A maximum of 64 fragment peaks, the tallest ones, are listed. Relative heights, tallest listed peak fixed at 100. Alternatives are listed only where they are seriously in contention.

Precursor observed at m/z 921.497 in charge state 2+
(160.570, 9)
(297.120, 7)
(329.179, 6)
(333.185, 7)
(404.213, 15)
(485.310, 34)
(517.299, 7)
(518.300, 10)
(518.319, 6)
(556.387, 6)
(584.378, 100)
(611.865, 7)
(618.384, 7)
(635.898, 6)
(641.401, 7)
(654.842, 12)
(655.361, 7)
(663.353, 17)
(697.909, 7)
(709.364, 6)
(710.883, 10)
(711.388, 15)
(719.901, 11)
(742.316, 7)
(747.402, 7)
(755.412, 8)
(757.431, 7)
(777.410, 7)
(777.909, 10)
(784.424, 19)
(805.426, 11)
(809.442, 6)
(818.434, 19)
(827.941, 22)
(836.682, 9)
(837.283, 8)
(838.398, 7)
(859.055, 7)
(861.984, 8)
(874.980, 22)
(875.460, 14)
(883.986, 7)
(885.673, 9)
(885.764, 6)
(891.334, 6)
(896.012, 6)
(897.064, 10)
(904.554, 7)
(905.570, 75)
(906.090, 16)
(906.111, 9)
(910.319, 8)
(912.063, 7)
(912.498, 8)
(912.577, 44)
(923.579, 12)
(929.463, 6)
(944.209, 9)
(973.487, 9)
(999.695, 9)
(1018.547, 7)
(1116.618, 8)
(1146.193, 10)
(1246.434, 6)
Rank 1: SLKGVVPEDAVETLAGSLG
P(correct): 0.90
Mods: none
Calculated monoisotopic mass: 1840.9782 Da
Share of listed intensity explained: 38%
Bond coverage: 6 of 18
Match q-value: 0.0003
Organism: Mus musculus
Order not fixed by the main ion series: S1-V5, P7-T13, G16-L18
Peak assignments: {"404.213": "y5+", "517.299": "y6+", "485.310": "b5+", "584.378": "b6+", "663.353": "b13++", "719.901": "b14++", "755.412": "b15++", "883.986": "b18++", "654.842": "b13-NH3++", "710.883": "b14-H2O++", "711.388": "b14-NH3++", "818.434": "b17-H2O++", "874.980": "b18-H2O++", "875.460": "b18-NH3++", "556.387": "a6+", "912.498": "p-H2O++"}

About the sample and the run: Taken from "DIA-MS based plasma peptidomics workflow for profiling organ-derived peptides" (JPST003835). The sample analysed here came from Mus musculus. The sample: material: pancreas; extract: endogenous peptide extract. Undigested sample; no protease applied. Acquired on timsTOF HT.